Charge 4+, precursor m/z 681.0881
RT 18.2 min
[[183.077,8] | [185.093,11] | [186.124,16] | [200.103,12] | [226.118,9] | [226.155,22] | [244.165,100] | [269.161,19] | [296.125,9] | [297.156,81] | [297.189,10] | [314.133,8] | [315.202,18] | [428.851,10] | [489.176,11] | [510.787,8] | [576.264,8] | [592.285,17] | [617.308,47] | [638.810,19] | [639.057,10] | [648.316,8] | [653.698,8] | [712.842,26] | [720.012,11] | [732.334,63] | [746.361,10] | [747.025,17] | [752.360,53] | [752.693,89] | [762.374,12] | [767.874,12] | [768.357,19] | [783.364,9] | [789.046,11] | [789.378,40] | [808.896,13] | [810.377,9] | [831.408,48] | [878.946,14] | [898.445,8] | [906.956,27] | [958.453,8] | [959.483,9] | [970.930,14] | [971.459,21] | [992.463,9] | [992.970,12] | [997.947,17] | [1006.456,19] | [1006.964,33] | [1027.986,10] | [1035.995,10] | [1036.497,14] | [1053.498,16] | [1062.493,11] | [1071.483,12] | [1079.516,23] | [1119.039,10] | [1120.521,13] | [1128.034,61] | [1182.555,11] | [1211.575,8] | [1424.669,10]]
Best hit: VAPAQPSEEGPGRKDENKVDGMNAPK - 99%
Mods: none; Monoisotopic mass: 2720.3188 Da; Mass error: +1.7 ppm; Backbone bonds with an ion: 13 of 25; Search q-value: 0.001; Protein: Eukaryotic translation initiation factor 4B (EIF4B, P23588); Species: Homo sapiens; Precursor neutral mass: 2720.323 Da
Marked peaks: 185.093: PS internal; 200.103: AQ internal; 226.118: QP internal; 226.155: y2-H2O; 244.165: y2; 296.125: PSE-H2O internal; 297.156: PAQ internal; 297.189: y3-H2O; 314.133: PSE internal; 315.202: y3; 617.308: y6; 638.810: b13²⁺; 720.012: y20³⁺; 732.334: y7; 752.360: y21³⁺; 752.693: y21³⁺ iso1; 762.374: b8-H2O; 831.408: y8; 898.445: y17-NH3²⁺; 906.956: y17²⁺; 959.483: y9; 971.459: y18²⁺; 1035.995: y19²⁺; 1036.497: y19²⁺ iso1; 1079.516: y20²⁺; 1119.039: y21-H2O²⁺; 1120.521: b12; 1128.034: y21²⁺

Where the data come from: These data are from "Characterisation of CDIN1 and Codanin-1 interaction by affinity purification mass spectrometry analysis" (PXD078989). Source species: Homo sapiens. Experimental condition: strain: HUDEP-2. The proteins had been digested by trypsin. For these measurements the instrument was Q Exactive and fragmentation was done by HCD.